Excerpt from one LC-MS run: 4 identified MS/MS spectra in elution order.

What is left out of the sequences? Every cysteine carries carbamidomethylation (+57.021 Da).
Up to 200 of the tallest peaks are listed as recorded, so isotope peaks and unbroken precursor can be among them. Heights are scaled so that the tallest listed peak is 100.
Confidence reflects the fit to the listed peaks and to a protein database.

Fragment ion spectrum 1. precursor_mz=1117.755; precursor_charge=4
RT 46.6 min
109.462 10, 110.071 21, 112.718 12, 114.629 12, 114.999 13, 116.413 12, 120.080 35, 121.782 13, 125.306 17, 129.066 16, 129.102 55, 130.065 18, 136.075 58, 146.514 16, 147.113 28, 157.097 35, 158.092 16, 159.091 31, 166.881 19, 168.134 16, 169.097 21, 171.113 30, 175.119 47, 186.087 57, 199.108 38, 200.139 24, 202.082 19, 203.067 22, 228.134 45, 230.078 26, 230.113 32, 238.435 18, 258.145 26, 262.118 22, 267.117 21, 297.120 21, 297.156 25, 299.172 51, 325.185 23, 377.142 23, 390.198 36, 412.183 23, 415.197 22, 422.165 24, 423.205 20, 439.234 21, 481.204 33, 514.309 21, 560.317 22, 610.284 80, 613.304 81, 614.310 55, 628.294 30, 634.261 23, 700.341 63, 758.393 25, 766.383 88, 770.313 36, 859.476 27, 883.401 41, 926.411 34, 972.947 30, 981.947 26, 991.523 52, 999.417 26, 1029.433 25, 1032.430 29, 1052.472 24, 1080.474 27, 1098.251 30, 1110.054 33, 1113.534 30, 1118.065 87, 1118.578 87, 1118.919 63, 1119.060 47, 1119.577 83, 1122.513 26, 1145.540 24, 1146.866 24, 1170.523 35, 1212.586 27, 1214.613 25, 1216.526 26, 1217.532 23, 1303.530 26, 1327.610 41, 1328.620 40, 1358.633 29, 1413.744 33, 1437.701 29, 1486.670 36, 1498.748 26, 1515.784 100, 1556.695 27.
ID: RVGANDSPTSQVDNDNKYWIAQGQAM[Oxidation]FNLSNM[Oxidation]LCGYNEK
Posterior probability: 0.90
Fragment matches: 613.304: b6+ | 610.284: y5+ | 700.341: b7+ | 136.075: imm(Y) | 129.102: y1-H2O+ | 614.310: b6+ M+1 | 228.134: int(VGA) | 1327.610: b13+ | 883.401: y7+ | 1328.620: b13+ M+1 | 390.198: y3+ | 770.313: y6+ | 120.080: b2-NH3++ | 159.091: imm(W) | 1113.534: b11+ | 972.947: b18-NH3++ | 628.294: int(PTSQVD) | 1358.633: b25++ | 147.113: y1+ | 1556.695: b15+ | 1212.586: b12+ | 1080.474: y9-CH4SO+ | 258.145: y2-H2O+ | 1122.513: b20-NH3++ | 1146.866: b31+++ | 377.142: y6-NH3++

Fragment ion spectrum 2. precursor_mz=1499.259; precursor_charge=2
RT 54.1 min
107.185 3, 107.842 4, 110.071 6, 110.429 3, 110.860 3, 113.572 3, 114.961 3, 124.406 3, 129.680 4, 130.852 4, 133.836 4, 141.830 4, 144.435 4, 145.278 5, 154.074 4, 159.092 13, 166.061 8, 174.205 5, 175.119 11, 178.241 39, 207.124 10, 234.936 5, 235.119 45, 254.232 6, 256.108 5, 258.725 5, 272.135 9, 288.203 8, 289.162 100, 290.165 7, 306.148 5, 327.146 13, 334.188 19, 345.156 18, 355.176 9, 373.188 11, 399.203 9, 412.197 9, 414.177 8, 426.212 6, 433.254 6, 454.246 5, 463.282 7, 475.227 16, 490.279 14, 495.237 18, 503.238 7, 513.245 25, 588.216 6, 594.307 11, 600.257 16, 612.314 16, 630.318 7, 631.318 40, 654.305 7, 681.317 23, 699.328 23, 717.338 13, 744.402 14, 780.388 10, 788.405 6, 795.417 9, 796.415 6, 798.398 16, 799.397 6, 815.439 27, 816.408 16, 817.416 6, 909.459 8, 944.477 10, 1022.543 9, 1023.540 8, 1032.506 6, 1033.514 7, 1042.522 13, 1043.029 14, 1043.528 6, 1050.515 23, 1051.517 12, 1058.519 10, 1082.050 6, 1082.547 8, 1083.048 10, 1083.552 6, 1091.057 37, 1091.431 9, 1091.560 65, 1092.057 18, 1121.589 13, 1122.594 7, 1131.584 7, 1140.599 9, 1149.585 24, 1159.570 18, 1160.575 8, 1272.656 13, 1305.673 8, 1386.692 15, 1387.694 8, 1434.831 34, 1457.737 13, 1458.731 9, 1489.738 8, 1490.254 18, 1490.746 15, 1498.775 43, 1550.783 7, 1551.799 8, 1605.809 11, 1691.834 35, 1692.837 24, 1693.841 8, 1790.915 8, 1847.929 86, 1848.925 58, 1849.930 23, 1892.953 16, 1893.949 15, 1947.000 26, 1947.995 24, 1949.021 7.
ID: WGTWSVVPHVGVSFANLTNEAIGVADNR picked at isotope +1
Posterior probability: 0.90
Fragment matches: 289.162: y2+ | 1847.929: y18+ | 1091.560: y21++ M+1 | 1848.925: y18+ M+1 | 235.119: int(PH) | 631.318: y6+ | 1091.057: y21++ | 1691.834: y16+ | 815.439: y8+ | 1947.000: y19+ | 1692.837: y16+ M+1 | 1947.995: y19+ M+1 | 1149.585: b10+ | 1849.930: y18+ M+2 | 699.328: b6-H2O+ | 1050.515: b9+ | 334.188: int(VPH) | 345.156: b3+ | 1092.057: y21++ M+2 | 1490.254: precursor-NH3++ | 1159.570: y11+ | 816.408: b7+ | 475.227: y4+ | 600.257: b5-H2O+ | 798.398: b7-H2O+ | 1386.692: y13+ | 1490.746: precursor-NH3++ M+1 | 1043.029: y20++ M+1 | 490.279: int(PHVGV) | 744.402: y7+ | 159.092: imm(W) | 1457.737: y14+ | 1121.589: a10+ | 717.338: b6+ | 1272.656: y12+ | 1042.522: y20++ | 327.146: b3-H2O+ | 1051.517: b9+ M+1 | 175.119: y1+ | 373.188: int(WSV) | 1083.048: y21-H2O++ M+2 | 207.124: int(PH-CO) | 944.477: y9+ | 1058.519: y10+ | 355.176: int(WSV-H2O) | 1458.731: y14+ M+1 | 1140.599: y22++ | 272.135: y2-NH3+ | 1387.694: y13+ M+1 | 1693.841: y16+ M+2 | 1082.547: y21-H2O++ M+1 | 1790.915: y17+ | 1160.575: y11+ M+1 | 1305.673: b12+ | 1489.738: precursor-H2O++ | 1122.594: a10+ M+1 | 1033.514: y20-H2O++ | 1131.584: b10-H2O+ | 290.165: y2+ M+1 | 433.254: int(VVPH) | 788.405: a7+ | 799.397: b7-H2O+ M+1 | 1082.050: y21-H2O++ | 1043.528: y20++ M+2 | 1083.552: y21-H2O++ M+3 | 817.416: b7+ M+1 | 1032.506: b9-H2O+ | 110.071: imm(H) | 306.148: int(SFA)

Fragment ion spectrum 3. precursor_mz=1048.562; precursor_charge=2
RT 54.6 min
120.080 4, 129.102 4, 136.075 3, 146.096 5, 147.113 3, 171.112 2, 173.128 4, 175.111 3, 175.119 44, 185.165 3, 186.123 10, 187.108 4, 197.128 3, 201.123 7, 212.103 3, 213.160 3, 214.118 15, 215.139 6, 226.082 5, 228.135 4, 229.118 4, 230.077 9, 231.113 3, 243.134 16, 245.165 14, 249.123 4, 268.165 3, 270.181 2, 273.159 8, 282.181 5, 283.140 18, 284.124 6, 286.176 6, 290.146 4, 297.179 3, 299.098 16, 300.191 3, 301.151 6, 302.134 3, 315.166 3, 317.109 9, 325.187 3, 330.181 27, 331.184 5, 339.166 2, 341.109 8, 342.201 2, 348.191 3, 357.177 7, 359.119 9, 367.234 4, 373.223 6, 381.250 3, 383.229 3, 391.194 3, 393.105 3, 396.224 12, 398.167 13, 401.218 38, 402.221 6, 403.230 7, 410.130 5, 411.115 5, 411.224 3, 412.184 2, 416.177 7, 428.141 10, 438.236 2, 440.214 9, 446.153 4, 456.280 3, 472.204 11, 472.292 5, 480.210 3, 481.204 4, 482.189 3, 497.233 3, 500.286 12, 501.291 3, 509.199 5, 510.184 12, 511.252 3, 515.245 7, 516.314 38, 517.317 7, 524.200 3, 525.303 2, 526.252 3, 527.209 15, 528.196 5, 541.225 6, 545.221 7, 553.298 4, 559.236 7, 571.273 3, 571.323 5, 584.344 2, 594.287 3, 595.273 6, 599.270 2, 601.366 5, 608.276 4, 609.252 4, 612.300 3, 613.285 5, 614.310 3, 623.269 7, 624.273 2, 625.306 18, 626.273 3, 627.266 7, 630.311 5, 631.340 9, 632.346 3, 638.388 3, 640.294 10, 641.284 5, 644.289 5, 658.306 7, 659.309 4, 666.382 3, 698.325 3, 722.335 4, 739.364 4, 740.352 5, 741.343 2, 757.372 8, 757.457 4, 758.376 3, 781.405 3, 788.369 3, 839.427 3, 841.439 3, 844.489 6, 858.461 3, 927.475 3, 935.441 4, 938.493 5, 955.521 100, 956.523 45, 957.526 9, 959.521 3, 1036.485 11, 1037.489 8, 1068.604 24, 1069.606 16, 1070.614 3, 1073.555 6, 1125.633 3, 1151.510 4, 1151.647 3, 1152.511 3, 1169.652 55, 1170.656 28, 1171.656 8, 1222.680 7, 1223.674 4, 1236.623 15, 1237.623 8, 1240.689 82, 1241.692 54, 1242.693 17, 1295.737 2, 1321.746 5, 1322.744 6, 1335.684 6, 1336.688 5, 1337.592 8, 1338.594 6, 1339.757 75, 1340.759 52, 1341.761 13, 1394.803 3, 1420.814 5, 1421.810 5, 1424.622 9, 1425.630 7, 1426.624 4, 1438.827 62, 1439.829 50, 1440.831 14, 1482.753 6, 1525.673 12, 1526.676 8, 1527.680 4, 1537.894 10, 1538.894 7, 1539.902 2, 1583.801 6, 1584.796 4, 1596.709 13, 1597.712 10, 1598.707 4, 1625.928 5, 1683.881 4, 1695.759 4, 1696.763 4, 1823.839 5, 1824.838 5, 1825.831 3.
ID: IENDSVVVATLPNIDLLDR
Posterior probability: 0.99
Fragment matches: 955.521: y8+ | 1240.689: y11+ | 1339.757: y12+ | 1438.827: y13+ | 1169.652: y10+ | 1241.692: y11+ M+1 | 1340.759: y12+ M+1 | 1439.829: y13+ M+1 | 956.523: y8+ M+1 | 175.119: y1+ | 516.314: y4+ | 1170.656: y10+ M+1 | 1068.604: y9+ | 1242.693: y11+ M+2 | 1069.606: y9+ M+1 | 299.098: int(NDS-H2O) | 243.134: b2+ | 1440.831: y13+ M+2 | 1341.761: y12+ M+2 | 472.204: b4+ | 640.294: b6-H2O+ | 1537.894: y14+ | 957.526: y8+ M+2 | 230.077: int(ND) | 631.340: y5+ | 440.214: int(PNID) | 317.109: int(NDS) | 359.119: int(END) | 1171.656: y10+ M+2 | 341.109: int(END-H2O) | 757.372: b7+ | 357.177: b3+ | 416.177: int(NDSV) | 201.123: int(ID-CO) | 559.236: b5+ | 517.317: y4+ M+1 | 403.230: y3+ | 1222.680: y11-H2O+ | 1538.894: y14+ M+1 | 658.306: b6+ | 541.225: b5-H2O+ | 284.124: int(DSV-H2O) | 1322.744: y12-H2O+ M+1 | 215.139: a2+ | 286.176: int(SVV) | 1335.684: b13-NH3+ | 740.352: b7-NH3+ | 1420.814: y13-H2O+ | 630.311: a6+ | 938.493: y8-NH3+ | 1421.810: y13-H2O+ M+1 | 1321.746: y12-H2O+ | 1336.688: b13-NH3+ M+1 | 290.146: y2+ | 659.309: b6+ M+1 | 739.364: b7-H2O+ | 553.298: int(PNIDL) | 446.153: int(ENDS) | 228.135: int(NI) | 1223.674: y11-H2O+ M+1 | 229.118: int(ID) | 187.108: int(SV) | 325.187: int(LPN) | 268.165: int(SVV-H2O) | 1070.614: y9+ M+2 | 212.103: int(PN) | 666.382: int(PNIDLL) | 383.229: int(ATLP) | 858.461: y7+ | 614.310: y5-NH3+ | 758.376: b7+ M+1 | 841.439: y7-NH3+ | 927.475: b9+ | 302.134: int(DSV) | 1151.647: y10-H2O+ | 632.346: y5+ M+1 | 339.166: b3-H2O+ | 171.112: int(VA) | 270.181: int(VVA) | 1539.902: y14+ M+2 | 342.201: int(IDL)
Likely interfering peptide: NVSIVTFVYNDSGVQQVVK [z=2] - 147.113: y1+ | 214.118: b2+ | 301.151: b3+ | 601.366: y5+ | 757.457: y7+ | 844.489: y8+ | 959.521: y9+ | 1073.555: y10+ | 1236.623: y11+ | 1482.753: y13+ | 1583.801: y14+

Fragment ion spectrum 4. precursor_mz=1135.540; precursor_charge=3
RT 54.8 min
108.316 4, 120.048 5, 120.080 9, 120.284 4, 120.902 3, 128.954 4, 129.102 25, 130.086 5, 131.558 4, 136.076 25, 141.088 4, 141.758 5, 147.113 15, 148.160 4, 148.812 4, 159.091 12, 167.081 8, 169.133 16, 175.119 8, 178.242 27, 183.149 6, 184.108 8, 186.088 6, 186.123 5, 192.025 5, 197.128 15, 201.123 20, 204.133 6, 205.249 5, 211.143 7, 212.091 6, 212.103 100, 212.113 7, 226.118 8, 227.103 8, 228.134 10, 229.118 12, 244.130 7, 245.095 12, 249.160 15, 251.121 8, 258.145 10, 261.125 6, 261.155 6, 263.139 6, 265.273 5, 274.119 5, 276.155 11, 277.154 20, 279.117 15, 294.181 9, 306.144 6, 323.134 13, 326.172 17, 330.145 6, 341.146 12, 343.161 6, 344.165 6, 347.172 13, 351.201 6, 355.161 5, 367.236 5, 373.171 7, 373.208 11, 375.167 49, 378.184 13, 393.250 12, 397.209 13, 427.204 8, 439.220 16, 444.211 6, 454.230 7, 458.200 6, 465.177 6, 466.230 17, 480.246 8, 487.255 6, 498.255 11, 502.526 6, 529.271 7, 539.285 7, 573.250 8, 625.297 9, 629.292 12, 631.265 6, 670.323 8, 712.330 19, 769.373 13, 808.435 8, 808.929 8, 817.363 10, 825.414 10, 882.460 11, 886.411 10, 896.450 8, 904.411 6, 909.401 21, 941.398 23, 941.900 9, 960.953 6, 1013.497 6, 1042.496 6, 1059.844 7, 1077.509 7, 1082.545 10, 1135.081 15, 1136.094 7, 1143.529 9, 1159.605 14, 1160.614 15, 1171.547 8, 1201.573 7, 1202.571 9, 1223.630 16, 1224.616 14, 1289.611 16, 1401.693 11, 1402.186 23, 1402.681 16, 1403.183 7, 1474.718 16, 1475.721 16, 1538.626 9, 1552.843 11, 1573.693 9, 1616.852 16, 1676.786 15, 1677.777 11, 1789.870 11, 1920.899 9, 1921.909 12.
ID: VEPNYPVEATAAEIMLSDGKYTEALSWYEK
Posterior probability: 0.90
Fragment matches: 375.167: int(PNY) | 129.102: y1-H2O+ | 136.076: imm(Y) | 1402.186: y25++ M+1 | 201.123: a2+ | 712.330: y5+ | 326.172: b3+ | 1289.611: y10+ | 439.220: y3+ | 1475.721: y12+ M+1 | 1474.718: y12+ | 1402.681: y25++ M+2 | 147.113: y1+ | 1676.786: y14+ | 397.209: int(PVEA) | 323.134: int(EPN-H2O) | 229.118: b2+ | 1921.909: y16+ M+1 | 341.146: int(EPN) | 159.091: imm(W) | 276.155: y2+ | 1677.777: y14+ M+1 | 1789.870: y15+ | 1401.693: y25++ | 498.255: int(PVEAT) | 825.414: y6+ | 258.145: y2-H2O+ | 1920.899: y16+ | 625.297: y4+ | 896.450: y7+ | 226.118: int(ATA-H2O) | 1171.547: b11+ | 1403.183: y25++ M+3 | 373.171: int(EATA) | 244.130: int(ATA) | 960.953: y16++ | 487.255: int(EIML) | 130.086: y1-NH3+

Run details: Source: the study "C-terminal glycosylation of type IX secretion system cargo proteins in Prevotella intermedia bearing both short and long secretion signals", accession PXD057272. Taxonomy: Prevotella intermedia ATCC 25611 = DSM 20706. Conditions of this sample: strain: ATCC 25611; medium: brain-heart infusion and tryptic soy broth with hemin, vitamin K and cysteine; time: 24 h growth. Digestion enzyme: trypsin. Mass spectrometer: Orbitrap Fusion Lumos.